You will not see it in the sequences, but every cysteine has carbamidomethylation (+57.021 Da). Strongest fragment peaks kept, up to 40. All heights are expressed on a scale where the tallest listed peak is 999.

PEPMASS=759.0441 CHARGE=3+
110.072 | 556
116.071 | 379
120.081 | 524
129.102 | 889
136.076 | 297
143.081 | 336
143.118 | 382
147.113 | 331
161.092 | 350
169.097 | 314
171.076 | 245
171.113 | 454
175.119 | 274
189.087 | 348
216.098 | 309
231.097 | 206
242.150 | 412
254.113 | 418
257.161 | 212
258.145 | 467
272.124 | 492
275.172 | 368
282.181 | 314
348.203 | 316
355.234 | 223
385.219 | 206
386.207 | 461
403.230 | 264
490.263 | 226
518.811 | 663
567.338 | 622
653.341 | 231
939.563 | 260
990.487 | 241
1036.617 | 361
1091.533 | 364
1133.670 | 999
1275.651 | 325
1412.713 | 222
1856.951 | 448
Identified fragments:
imm. H	110.072
y_1-H2O	129.102
imm. Y	136.076
y_1	147.113
a_2	161.092
b_2-H2O	171.076
b_2	189.087
y_2-H2O	257.161
y_2-NH3	258.145
b_3-H2O	272.124
y_2	275.172
internal PAL	282.181
y_3-H2O	385.219
y_3-NH3	386.207
y_3	403.230
y_4	490.263
internal PALYHA	653.341
y_9	990.487
y_10	1091.533
y_12	1275.651
y_13	1412.713
y_17	1856.951
Candidate peptides:
1) STTEPALYHALTSGLNESQQK	confident, 99%
Elemental formula: C97H155N27O36
Calculated monoisotopic mass: 2274.1128 Da
Cleavage: one end was not made by the enzyme
Stretches of unproven order: S1-T2, T3-E4, P5-Y8, A10-L11, S13-E17

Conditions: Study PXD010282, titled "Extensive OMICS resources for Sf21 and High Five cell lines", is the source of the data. The study covers Spodoptera frugiperda and Trichoplusia ni. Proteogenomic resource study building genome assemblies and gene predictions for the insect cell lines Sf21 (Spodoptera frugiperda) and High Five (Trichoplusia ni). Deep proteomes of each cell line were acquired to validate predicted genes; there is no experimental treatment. Sample details: strain: Sf21; material: cells; extract: tryptic peptides, high pH reversed-phase prefractionated; method: MaxQuant Andromeda peak list, HCD FTMS. Protein cleavage by trypsin. The software merged each recognised isotope cluster into one peak at charge 1.